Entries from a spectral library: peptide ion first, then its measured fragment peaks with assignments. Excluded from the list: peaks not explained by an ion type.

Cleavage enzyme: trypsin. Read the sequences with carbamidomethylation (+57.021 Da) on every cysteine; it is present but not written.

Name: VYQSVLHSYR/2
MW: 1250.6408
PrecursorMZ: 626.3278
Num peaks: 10
414.224 247 b7 2+
545.249 246 y4-NH3
562.278 328 y4
658.330 164 y5-NH3
675.367 513 y5
774.412 410 y6
844.422 165 y7-NH3
861.451 999 y7
989.499 655 y8
1152.568 268 y9
P(correct): 0.99